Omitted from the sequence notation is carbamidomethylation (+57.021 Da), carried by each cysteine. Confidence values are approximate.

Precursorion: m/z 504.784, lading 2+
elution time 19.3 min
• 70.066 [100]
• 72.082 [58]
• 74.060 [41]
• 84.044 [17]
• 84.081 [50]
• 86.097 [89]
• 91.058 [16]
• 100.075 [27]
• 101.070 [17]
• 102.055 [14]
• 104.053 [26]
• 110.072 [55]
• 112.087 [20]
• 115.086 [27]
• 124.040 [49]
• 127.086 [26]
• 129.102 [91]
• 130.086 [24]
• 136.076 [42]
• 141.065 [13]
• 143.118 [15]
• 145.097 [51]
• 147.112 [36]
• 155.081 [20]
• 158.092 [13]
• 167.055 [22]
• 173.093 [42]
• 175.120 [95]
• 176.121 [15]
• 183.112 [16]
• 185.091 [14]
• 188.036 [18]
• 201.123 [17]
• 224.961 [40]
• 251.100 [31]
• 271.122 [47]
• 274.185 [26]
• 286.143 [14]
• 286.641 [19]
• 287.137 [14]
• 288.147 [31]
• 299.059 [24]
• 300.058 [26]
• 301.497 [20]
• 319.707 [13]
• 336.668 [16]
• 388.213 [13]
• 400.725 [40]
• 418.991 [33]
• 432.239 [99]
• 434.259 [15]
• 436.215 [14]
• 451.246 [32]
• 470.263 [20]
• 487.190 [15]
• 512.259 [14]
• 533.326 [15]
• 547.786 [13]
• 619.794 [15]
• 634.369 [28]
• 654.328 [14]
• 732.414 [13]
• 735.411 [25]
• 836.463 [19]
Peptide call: ATTTTVSTVK (high, 95%)
PTMs: none
Share of listed intensity explained: 27%
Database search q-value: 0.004
Observed mass: 1007.553 Da
Termini: one end was not made by the enzyme
Order not shown by the fragments: A1-T2, S7-V9
Interpreted peaks: 72.082 [V immonium]; 74.060 [T immonium]; 84.081 [K-NH3 immonium]; 129.102 [y1-H2O+]; 130.086 [y1-NH3+]; 145.097 [a2+]; 147.112 [y1+]; 155.081 [b2-H2O+]; 173.093 [b2+]; 434.259 [y4+]; 533.326 [y5+]; 634.369 [y6+]; 735.411 [y7+]; 836.463 [y8+]

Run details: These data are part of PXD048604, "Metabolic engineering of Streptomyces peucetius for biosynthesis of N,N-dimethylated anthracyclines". Biological source: Streptomyces peucetius subsp. caesius. Proteins were subjected to digestion with trypsin. The spectra come from Q Exactive HF, and fragmentation was by HCD.